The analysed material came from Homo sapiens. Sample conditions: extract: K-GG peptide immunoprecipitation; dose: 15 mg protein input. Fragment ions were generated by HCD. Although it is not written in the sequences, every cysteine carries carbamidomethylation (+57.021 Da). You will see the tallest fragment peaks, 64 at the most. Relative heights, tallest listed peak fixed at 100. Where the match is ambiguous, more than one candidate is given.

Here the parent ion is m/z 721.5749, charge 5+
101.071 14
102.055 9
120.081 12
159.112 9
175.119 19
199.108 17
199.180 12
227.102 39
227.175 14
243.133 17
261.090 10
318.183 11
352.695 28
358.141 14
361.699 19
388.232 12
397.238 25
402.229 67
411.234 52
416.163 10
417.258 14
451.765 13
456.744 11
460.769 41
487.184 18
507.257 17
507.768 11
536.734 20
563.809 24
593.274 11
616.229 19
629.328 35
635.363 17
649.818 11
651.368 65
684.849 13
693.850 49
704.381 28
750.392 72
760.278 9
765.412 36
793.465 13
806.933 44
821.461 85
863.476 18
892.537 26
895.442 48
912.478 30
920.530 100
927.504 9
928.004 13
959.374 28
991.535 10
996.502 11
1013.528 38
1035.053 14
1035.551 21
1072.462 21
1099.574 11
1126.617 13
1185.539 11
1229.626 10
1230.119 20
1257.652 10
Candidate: GPRPVQSVVPEMEESGAQLLLEMLTFN[Deamidated]PHKRI (0.90)
Theoretical neutral mass: 3602.8589 Da | Error: -5.8 ppm | Protein: Cyclin-dependent kinase 4 (CDK4, P11802) | Position in protein: 253-284 | Taxon: Homo sapiens | Residues the ladder does not order: G1-Q6, P10-E11, M12-E13, G16-A17, F26-I32
Fragment assignments: 101.071 -> immonium Q | 102.055 -> immonium E | 120.081 -> immonium F | 199.108 -> int. PE-CO | 199.180 -> int. LL-CO | 227.102 -> int. PE | 227.175 -> int. LL | 243.133 -> int. LE | 318.183 -> b6 2+ | 352.695 -> b7-H2O 2+ | 358.141 -> int. PEM | 361.699 -> b7 2+ | 402.229 -> b8-H2O 2+ | 411.234 -> b8 2+ | 451.765 -> b9-H2O 2+ | 456.744 -> y7 2+ | 460.769 -> b9 2+ | 487.184 -> int. PEME | 563.809 -> y9 2+ | 629.328 -> y10 2+ | 635.363 -> b6 | 684.849 -> y11-H2O 2+ | 693.850 -> y11 2+ | 704.381 -> b7-H2O | 750.392 -> y12 2+ | 806.933 -> y13 2+ | 821.461 -> b8 | 863.476 -> y14 2+ | 895.442 -> y23 3+ | 912.478 -> y7 | 920.530 -> b9 | 927.504 -> y15 2+ | 928.004 -> y15 2+ isotope | 991.535 -> y17 2+ | 996.502 -> b19 2+ | 1013.528 -> y8 | 1035.053 -> y18 2+ | 1035.551 -> y18 2+ isotope | 1099.574 -> y19 2+ | 1126.617 -> y9 | 1229.626 -> y21 2+ | 1230.119 -> y21 2+ isotope | 1257.652 -> y10